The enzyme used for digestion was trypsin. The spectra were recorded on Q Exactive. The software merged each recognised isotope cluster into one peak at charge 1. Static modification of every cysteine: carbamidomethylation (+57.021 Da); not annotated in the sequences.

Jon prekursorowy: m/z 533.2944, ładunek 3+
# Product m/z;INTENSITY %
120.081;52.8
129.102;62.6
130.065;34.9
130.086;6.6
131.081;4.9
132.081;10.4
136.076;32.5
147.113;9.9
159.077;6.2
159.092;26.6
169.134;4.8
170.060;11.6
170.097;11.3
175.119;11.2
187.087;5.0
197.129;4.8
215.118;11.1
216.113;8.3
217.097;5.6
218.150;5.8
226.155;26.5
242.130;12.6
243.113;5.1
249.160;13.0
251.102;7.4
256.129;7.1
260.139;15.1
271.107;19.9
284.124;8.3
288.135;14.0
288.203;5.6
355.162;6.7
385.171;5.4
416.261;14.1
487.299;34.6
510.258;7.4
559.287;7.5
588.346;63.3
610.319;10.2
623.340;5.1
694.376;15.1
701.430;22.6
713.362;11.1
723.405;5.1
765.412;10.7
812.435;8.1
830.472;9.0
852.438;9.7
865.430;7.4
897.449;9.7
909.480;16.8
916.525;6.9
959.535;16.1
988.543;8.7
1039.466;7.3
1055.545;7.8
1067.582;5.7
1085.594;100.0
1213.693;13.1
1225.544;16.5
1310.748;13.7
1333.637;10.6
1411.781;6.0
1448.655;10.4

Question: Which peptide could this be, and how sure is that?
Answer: WTPKPSAELTAQLR
Chance of being right: 99%

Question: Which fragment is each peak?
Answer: imm(W) = 159.092, y1 = 175.119, int PSA = 256.129, a2 = 260.139, b2 = 288.135, y2 = 288.203, int PSAE = 385.171, y3 = 416.261, y4 = 487.299, y5 = 588.346, int PKPSAE = 610.319, y6 = 701.430, y7 = 830.472, b8 = 897.449, y9 = 988.543, y10-H2O = 1067.582, y10 = 1085.594, y11 = 1213.693, y12 = 1310.748, y13 = 1411.781

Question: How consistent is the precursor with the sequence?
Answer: With a calculated m/z of 533.2947, the error comes to -0.6 ppm.

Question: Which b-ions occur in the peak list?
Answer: b2 and b8.

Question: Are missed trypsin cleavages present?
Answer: Missed cleavages: none.